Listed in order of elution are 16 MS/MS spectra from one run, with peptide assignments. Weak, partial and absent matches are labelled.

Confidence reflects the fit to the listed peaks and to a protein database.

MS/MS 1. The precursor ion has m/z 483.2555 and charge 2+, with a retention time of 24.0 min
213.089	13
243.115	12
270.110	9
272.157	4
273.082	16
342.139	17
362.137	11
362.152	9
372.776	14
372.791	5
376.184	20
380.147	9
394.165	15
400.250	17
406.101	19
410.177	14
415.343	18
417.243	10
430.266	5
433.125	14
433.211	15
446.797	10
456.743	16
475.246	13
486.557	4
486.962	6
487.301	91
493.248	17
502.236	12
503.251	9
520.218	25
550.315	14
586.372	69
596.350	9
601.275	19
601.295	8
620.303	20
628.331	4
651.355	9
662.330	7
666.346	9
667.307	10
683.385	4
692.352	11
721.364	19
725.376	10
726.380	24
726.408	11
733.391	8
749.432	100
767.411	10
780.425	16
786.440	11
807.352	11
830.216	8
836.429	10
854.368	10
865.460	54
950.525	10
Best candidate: TDYVAIQR (probable)
PTMs: none
Bond coverage: 3 of 7
Source protein: Acyl-acyl carrier protein synthetase (CCNA_01807, A0A0H3C7G6)
Annotation:
| m/z | ion |
|---|---|
| 487.301 | y4 |
| 586.372 | y5 |
| 749.432 | y6 |
| 380.147 | b3 |
| 362.137 | b3-H2O |

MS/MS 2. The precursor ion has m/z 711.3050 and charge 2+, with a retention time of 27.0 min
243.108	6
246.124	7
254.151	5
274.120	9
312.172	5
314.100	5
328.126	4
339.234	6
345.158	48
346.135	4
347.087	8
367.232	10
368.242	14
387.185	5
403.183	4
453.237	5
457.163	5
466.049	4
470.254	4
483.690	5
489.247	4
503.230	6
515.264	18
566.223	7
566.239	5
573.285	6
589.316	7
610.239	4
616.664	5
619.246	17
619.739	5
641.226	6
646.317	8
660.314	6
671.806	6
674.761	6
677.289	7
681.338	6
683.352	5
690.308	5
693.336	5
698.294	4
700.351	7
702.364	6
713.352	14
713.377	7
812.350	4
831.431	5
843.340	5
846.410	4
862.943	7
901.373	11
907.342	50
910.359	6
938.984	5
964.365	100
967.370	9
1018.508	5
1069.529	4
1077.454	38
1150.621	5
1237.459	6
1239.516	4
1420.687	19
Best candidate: AIC[Carbamidomethyl]IGPEDDM[Oxidation]ER (probable)
PTMs: carbamidomethylation on C3 and oxidation on M10
Bond coverage: 5 of 11
Source protein: PTS system, IIA component (CCNA_00240, A0A0H3C6B5)
Annotation:
| m/z | ion |
|---|---|
| 566.223 | y4 |
| 907.342 | y7 |
| 964.365 | y8 |
| 1077.454 | y9 |
| 619.246 | y10^2+ |
| 345.158 | b3 |
| 515.264 | b5 |
| 843.340 | y7-CH4SO |
| 610.239 | y10-H2O^2+ |
| 246.124 | int IC[Carbamidomethyl]-CO |
| 274.120 | int IC[Carbamidomethyl] |

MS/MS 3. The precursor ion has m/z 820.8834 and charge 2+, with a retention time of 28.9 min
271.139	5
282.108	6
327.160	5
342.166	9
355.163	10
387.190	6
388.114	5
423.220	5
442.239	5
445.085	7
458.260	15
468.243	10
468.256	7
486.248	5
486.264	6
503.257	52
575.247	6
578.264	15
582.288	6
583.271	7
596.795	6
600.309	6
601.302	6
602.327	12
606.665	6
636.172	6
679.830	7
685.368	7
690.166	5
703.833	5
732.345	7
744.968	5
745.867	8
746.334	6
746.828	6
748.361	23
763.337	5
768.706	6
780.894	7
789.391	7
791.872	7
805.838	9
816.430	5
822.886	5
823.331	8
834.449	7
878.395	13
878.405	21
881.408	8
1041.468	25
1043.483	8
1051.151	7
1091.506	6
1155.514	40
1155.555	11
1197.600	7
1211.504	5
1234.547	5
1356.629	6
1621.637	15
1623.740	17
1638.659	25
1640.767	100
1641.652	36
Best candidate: LGDTVNYEM[Oxidation]VGEAAR (probable)
PTMs: oxidation on M9
Bond coverage: 6 of 14
Source protein: 7,8-dihydroneopterin aldolase (CCNA_00421, A0A0H3C4M3)
Annotation:
| m/z | ion |
|---|---|
| 503.257 | y5 |
| 602.327 | y6 |
| 878.405 | y8 |
| 1041.468 | y9 |
| 1155.514 | y10 |
| 578.264 | y10^2+ |
| 387.190 | b4 |
| 685.368 | y7-CH4SO |
| 732.345 | y7-NH3 |
| 468.243 | b5-H2O |
| 582.288 | b6-H2O |
| 583.271 | b6-NH3 |
| 746.334 | b7-NH3 |
| 1640.767 | p |

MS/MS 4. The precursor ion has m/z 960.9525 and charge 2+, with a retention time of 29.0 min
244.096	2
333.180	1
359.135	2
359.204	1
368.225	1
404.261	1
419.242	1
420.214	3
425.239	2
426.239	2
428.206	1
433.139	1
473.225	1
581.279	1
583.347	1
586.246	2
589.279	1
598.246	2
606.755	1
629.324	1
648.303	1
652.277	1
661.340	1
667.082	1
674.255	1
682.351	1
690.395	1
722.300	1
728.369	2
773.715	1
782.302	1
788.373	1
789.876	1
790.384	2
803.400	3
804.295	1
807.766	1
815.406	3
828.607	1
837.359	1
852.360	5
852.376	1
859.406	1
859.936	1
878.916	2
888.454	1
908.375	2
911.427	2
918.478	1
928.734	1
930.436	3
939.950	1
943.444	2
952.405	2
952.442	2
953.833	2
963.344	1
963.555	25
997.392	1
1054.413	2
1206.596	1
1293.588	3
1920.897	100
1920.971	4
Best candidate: GKEASGVWGQLSDGESEGK (uncertain)
Annotation:
| m/z | ion |
|---|---|
| 333.180 | y3 |
| 420.214 | y4 |
| 629.324 | b7 |
| 815.406 | b8 |
| 428.206 | b9-NH3^2+ |
| 952.442 | p-NH3^2+ |
| 1920.897 | p |

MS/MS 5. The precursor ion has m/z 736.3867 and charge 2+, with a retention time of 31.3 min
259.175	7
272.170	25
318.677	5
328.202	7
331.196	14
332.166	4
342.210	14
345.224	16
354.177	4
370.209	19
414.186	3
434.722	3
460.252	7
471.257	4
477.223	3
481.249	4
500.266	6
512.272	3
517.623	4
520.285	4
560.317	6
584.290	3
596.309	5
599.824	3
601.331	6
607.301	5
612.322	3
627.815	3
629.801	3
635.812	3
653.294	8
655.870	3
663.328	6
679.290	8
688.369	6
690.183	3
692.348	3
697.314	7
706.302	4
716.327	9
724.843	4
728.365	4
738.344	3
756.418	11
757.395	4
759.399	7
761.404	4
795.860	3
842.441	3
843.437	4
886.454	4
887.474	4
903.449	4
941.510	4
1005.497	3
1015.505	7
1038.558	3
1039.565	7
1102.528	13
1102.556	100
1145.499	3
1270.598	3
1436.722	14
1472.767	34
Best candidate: ALGQPVM[Oxidation]AEVDAVR (probable)
PTMs: oxidation on M7
Bond coverage: 6 of 13
Source protein: Glucose-6-phosphate isomerase (pgi, B8GY92)
Annotation:
| m/z | ion |
|---|---|
| 345.224 | y3 |
| 460.252 | y4 |
| 688.369 | y6 |
| 759.399 | y7 |
| 1005.497 | y9 |
| 1102.556 | y10 |
| 370.209 | b4 |
| 328.202 | y3-NH3 |
| 842.441 | y8-CH4SO |
| 941.510 | y9-CH4SO |
| 1038.558 | y10-CH4SO |
| 607.301 | y11-NH3^2+ |
| 1270.598 | y12-NH3 |
| 635.812 | y12-NH3^2+ |
| 692.348 | y13-NH3^2+ |

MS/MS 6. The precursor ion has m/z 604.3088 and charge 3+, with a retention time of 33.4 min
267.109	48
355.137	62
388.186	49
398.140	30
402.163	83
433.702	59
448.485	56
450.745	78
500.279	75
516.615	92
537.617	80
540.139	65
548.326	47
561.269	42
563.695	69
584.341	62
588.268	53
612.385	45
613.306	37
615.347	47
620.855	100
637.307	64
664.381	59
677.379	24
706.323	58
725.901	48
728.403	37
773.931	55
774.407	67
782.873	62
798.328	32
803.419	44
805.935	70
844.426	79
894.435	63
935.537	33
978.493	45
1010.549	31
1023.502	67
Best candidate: EAPSDAQIVSHQLM[Oxidation]LR (probable)
PTMs: oxidation on M14
Bond coverage: 5 of 15
Source protein: Proline--tRNA ligase (proS, B8GWT1)
Annotation:
| m/z | ion |
|---|---|
| 548.326 | y4 |
| 450.745 | y7^2+ |
| 500.279 | y8^2+ |
| 620.855 | y10^2+ |
| 805.935 | y14^2+ |
| 773.931 | y14-CH4SO^2+ |
| 894.435 | b9-NH3 |

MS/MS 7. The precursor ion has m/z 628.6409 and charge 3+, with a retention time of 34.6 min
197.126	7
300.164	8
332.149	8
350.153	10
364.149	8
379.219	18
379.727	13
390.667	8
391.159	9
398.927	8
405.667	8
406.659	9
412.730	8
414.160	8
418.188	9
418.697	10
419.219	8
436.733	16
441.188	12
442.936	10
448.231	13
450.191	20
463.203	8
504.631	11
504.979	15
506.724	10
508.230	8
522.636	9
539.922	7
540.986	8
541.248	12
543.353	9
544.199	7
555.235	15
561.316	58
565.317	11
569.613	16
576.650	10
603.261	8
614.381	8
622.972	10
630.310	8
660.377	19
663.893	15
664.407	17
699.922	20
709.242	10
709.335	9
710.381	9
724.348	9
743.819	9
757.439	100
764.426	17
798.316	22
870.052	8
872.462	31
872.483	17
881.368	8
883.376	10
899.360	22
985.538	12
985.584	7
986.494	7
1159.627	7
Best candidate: GGHGSM[Oxidation]PSATIDPVLMAAR (probable)
PTMs: oxidation on M6
Bond coverage: 8 of 18
Source protein: N-acyl-L-amino acid amidohydrolase (CCNA_02900, A0A0H3CBR1)
Annotation:
| m/z | ion |
|---|---|
| 448.231 | y4 |
| 561.316 | y5 |
| 660.377 | y6 |
| 757.439 | y7 |
| 379.219 | y7^2+ |
| 872.462 | y8 |
| 436.733 | y8^2+ |
| 985.538 | y9 |
| 364.149 | b8^2+ |
| 798.316 | b9 |
| 899.360 | b10 |
| 450.191 | b10^2+ |
| 506.724 | b11^2+ |
| 300.164 | y3-NH3 |
| 881.368 | b10-H2O |
| 441.188 | b10-H2O^2+ |
| 555.235 | b12-H2O^2+ |
| 622.972 | p-NH3^3+ |
| 197.126 | int PV |

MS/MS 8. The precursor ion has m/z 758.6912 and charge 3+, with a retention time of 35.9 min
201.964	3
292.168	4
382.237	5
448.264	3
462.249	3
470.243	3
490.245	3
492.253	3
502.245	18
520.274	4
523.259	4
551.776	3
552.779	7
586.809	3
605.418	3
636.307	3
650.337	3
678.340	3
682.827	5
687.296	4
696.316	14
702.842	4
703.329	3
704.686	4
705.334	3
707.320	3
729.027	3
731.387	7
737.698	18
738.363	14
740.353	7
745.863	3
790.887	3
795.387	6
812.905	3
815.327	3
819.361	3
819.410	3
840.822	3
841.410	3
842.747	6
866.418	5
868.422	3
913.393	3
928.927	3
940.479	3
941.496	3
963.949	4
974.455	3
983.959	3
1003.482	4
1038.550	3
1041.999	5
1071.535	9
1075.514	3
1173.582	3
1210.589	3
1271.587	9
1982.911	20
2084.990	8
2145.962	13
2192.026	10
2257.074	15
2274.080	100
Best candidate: KYGAMTYLDEVHAVGM[Oxidation]YGPR (probable)
PTMs: oxidation on M16
Bond coverage: 8 of 19
Source protein: 5-aminolevulinate synthase (CCNA_01417, A0A0H3C6H4)
Annotation:
| m/z | ion |
|---|---|
| 492.253 | y4 |
| 696.316 | y6 |
| 795.387 | y7 |
| 866.418 | y8 |
| 1003.482 | y9 |
| 502.245 | y9^2+ |
| 551.776 | y10^2+ |
| 1982.911 | y18 |
| 2145.962 | y19 |
| 292.168 | b2 |
| 1271.587 | b11 |
| 636.307 | b11^2+ |
| 740.353 | b13^2+ |
| 731.387 | y7-CH4SO |
| 470.243 | y9-CH4SO^2+ |
| 1038.550 | y10-CH4SO |
| 2274.080 | p |

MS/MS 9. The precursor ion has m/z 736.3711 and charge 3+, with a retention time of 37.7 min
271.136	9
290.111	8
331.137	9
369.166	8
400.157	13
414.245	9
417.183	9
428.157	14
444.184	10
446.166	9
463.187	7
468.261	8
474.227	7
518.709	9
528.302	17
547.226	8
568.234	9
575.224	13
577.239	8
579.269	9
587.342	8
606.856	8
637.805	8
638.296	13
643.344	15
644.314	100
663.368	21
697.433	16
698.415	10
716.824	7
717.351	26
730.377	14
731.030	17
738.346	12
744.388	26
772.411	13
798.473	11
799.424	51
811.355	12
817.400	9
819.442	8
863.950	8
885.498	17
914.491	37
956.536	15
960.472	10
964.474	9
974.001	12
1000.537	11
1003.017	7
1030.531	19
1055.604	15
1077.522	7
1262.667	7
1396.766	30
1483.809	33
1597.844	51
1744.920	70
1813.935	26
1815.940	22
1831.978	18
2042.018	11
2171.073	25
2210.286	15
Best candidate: FGGNSFNSANGVVALKPWGER (secure)
PTMs: none
Bond coverage: 12 of 20
Source protein: Cation/multidrug efflux pump, AcrB family (acrB3, A0A0H3C7I8)
Annotation:
| m/z | ion |
|---|---|
| 644.314 | y5 |
| 772.411 | y6 |
| 885.498 | y7 |
| 956.536 | y8 |
| 1055.604 | y9 |
| 528.302 | y9^2+ |
| 663.368 | y12^2+ |
| 1396.766 | y13 |
| 1483.809 | y14 |
| 1597.844 | y15 |
| 799.424 | y15^2+ |
| 1744.920 | y16 |
| 1831.978 | y17 |
| 1030.531 | y20^2+ |
| 463.187 | b5 |
| 863.950 | y16-H2O^2+ |
| 1813.935 | y17-H2O |
| 964.474 | y18-H2O^2+ |
| 2042.018 | y20-H2O |
| 446.166 | b5-NH3 |
| 730.377 | p-H2O^3+ |

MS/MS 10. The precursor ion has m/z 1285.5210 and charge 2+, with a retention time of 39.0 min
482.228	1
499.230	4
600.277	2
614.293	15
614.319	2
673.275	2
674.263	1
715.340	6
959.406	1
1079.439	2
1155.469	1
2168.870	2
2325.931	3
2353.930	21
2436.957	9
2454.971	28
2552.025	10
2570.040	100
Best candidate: GDLEEEIDDDEDHVDETPGGWTP (probable)
PTMs: none
Bond coverage: 6 of 22
Source protein: GTPase Obg/CgtA (cgtA, B8GYI7)
Annotation:
| m/z | ion |
|---|---|
| 614.293 | y6 |
| 715.340 | y7 |
| 959.406 | y9 |
| 673.275 | b6 |
| 2353.930 | b21 |
| 2454.971 | b22 |
| 499.230 | y5-H2O |
| 2436.957 | b22-H2O |
| 2325.931 | a21 |
| 2570.040 | p |

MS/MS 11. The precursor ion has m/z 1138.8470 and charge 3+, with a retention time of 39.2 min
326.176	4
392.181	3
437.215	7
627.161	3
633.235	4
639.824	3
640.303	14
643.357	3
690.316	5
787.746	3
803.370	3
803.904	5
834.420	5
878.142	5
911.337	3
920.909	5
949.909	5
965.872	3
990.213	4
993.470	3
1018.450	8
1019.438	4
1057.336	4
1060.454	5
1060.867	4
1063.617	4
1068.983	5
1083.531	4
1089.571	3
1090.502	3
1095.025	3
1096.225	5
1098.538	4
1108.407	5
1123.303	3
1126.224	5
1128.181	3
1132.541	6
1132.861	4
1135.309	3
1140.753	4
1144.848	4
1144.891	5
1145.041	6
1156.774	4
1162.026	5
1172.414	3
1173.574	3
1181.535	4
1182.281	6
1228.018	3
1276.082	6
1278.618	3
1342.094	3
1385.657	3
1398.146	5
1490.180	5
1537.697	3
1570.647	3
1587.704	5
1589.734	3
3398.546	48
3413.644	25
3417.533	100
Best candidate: LQTDYIDLYQSHQDDAETPQDETLSAFDR (uncertain)
Annotation:
| m/z | ion |
|---|---|
| 437.215 | y3 |
| 1181.535 | y10 |
| 1278.618 | y11 |
| 690.316 | y12^2+ |
| 803.370 | b13^2+ |
| 1018.450 | b17^2+ |
| 1068.983 | b18^2+ |
| 326.176 | b3-NH3 |
| 1060.454 | b18-NH3^2+ |
| 1132.861 | p-H2O^3+ |

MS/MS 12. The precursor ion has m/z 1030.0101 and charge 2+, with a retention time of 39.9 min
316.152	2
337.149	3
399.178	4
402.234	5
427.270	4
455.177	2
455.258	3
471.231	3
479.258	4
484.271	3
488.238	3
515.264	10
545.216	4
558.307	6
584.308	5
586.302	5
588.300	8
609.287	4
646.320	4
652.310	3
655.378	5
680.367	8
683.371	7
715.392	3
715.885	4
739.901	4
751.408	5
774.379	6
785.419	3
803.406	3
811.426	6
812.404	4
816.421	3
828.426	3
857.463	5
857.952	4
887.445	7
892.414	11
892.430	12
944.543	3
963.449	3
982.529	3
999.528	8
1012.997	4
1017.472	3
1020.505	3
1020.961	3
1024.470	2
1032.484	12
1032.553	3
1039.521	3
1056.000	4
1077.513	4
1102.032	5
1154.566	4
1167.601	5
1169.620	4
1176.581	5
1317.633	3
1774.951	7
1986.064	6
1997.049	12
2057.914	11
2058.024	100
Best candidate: GDLVQAVEAVNAPPEFM[Oxidation]AGK (probable)
PTMs: oxidation on M17
Bond coverage: 8 of 19
Source protein: Phenylpropionate dioxygenase ferredoxin reductase subunit (CCNA_03640, A0A0H3CFH7)
Annotation:
| m/z | ion |
|---|---|
| 892.430 | y8 |
| 963.449 | y9 |
| 1077.513 | y10 |
| 1176.581 | y11 |
| 887.445 | y17^2+ |
| 584.308 | b6 |
| 683.371 | b7 |
| 812.404 | b8 |
| 982.529 | b10 |
| 1167.601 | b12 |
| 828.426 | y8-CH4SO |
| 655.378 | a7 |

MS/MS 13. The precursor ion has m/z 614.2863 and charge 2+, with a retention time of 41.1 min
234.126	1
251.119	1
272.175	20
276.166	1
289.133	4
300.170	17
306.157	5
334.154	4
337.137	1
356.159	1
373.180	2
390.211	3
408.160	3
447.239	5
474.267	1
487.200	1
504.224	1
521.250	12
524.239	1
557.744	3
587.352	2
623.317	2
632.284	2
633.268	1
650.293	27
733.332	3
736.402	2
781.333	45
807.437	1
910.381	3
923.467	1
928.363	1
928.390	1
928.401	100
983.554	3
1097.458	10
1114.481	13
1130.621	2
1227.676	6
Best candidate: IWFMEMNTR (secure)
PTMs: none
Bond coverage: 7 of 8
Source protein: Methylcrotonyl-CoA carboxylase biotin-containing subunit (CCNA_02250, A0A0H3C9X8)
Annotation:
| m/z | ion |
|---|---|
| 276.166 | y2 |
| 390.211 | y3 |
| 521.250 | y4 |
| 650.293 | y5 |
| 781.333 | y6 |
| 928.401 | y7 |
| 1114.481 | y8 |
| 557.744 | y8^2+ |
| 300.170 | b2 |
| 447.239 | b3 |
| 373.180 | y3-NH3 |
| 504.224 | y4-NH3 |
| 632.284 | y5-H2O |
| 633.268 | y5-NH3 |
| 1097.458 | y8-NH3 |
| 272.175 | a2 |
| 306.157 | int WF-CO |
| 334.154 | int WF |
| 408.160 | int FME |

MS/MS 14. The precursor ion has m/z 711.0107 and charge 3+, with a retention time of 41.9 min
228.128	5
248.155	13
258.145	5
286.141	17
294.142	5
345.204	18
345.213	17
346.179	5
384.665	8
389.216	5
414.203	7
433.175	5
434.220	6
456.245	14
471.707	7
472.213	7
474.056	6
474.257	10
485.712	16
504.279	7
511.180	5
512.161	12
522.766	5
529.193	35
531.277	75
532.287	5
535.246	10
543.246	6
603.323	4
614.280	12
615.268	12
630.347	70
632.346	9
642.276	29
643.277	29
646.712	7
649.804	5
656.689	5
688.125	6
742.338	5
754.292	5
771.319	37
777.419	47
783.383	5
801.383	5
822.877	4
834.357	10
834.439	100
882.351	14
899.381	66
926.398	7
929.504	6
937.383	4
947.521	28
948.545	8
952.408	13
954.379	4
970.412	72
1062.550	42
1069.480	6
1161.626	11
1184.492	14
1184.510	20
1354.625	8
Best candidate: DPDSNIEQAVDLGFVGEPTK (secure)
PTMs: none
Bond coverage: 13 of 19
Source protein: Acetylglutamate kinase (argB, B8GYF5)
Annotation:
| m/z | ion |
|---|---|
| 345.213 | y3 |
| 474.257 | y4 |
| 531.277 | y5 |
| 630.347 | y6 |
| 777.419 | y7 |
| 389.216 | y7^2+ |
| 834.439 | y8 |
| 947.521 | y9 |
| 1062.550 | y10 |
| 1161.626 | y11 |
| 529.193 | b5 |
| 642.276 | b6 |
| 771.319 | b7 |
| 899.381 | b8 |
| 970.412 | b9 |
| 1069.480 | b10 |
| 1184.510 | b11 |
| 1354.625 | b13 |
| 456.245 | y4-H2O |
| 929.504 | y9-H2O |
| 522.766 | y10-H2O^2+ |
| 511.180 | b5-H2O |
| 512.161 | b5-NH3 |
| 754.292 | b7-NH3 |
| 882.351 | b8-NH3 |
| 952.408 | b9-H2O |
| 614.280 | a6 |
| 286.141 | int AVD |
| 414.203 | int QAVD |

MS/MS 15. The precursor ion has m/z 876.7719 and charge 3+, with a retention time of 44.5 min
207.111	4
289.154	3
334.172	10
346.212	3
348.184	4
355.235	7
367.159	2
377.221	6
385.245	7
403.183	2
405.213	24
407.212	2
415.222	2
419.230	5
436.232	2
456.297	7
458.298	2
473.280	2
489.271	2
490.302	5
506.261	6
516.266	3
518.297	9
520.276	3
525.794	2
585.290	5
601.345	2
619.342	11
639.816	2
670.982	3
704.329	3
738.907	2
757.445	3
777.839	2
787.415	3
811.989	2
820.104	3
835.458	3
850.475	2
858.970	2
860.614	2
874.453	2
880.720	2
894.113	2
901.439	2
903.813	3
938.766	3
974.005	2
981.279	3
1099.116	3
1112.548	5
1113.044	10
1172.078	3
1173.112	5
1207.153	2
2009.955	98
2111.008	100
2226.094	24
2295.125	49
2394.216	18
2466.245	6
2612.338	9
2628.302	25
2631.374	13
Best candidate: YAVAITPAMAELIDPDRDDDPIAR (probable)
PTMs: none
Bond coverage: 6 of 23
Source protein: Lysine 2,3-aminomutase (CCNA_00753, A0A0H3C4I7)
Annotation:
| m/z | ion |
|---|---|
| 456.297 | y4 |
| 2009.955 | y18 |
| 2111.008 | y19 |
| 1112.548 | y20^2+ |
| 2295.125 | y21 |
| 2394.216 | y22 |
| 334.172 | b3 |
| 405.213 | b4 |
| 518.297 | b5 |
| 619.342 | b6 |
| 207.111 | a2 |
| 490.302 | a5 |
| 2628.302 | p |
| 355.235 | int AVAI |
| 385.245 | int VAIT |
| 1113.044 | y20^2+ 13C |

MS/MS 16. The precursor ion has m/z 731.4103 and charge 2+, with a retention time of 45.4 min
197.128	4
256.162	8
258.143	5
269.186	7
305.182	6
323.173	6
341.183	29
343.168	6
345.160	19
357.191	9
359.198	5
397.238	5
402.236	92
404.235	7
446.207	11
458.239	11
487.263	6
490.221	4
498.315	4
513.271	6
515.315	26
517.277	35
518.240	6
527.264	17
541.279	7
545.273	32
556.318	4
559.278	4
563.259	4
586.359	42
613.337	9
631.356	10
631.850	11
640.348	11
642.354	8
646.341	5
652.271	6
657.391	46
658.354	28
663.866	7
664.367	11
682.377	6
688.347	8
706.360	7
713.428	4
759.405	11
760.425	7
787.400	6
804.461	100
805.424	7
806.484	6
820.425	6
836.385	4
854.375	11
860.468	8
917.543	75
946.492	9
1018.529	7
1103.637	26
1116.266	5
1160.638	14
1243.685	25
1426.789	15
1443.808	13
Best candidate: VTTGWLFAALPGTK (secure)
PTMs: none
Bond coverage: 10 of 13
Source protein: UDP-N-acetylmuramoyl-L-alanyl-D-glutamate--2,6-diaminopimelate ligase (murE, Q9A595)
Annotation:
| m/z | ion |
|---|---|
| 305.182 | y3 |
| 402.236 | y4 |
| 515.315 | y5 |
| 586.359 | y6 |
| 657.391 | y7 |
| 804.461 | y8 |
| 917.543 | y9 |
| 1103.637 | y10 |
| 1160.638 | y11 |
| 631.356 | y12^2+ |
| 359.198 | b4 |
| 545.273 | b5 |
| 658.354 | b6 |
| 805.424 | b7 |
| 1243.685 | y12-H2O |
| 341.183 | b4-H2O |
| 527.264 | b5-H2O |
| 640.348 | b6-H2O |
| 787.400 | b7-H2O |
| 517.277 | a5 |
| 357.191 | int GWL |
| 446.207 | int TTGW |
| 458.239 | int TGWL |

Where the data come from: The sample under study is from Caulobacter vibrioides NA1000. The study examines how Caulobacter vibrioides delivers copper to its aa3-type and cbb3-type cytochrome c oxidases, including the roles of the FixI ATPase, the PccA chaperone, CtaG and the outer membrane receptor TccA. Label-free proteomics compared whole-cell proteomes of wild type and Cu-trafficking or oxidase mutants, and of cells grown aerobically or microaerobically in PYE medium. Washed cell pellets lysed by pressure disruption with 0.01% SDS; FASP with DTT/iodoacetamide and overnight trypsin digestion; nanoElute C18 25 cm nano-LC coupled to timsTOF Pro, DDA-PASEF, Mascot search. Sample details: strain: NA1000; material: whole cells. Protease for the digest: trypsin. Acquired on timsTOF Pro.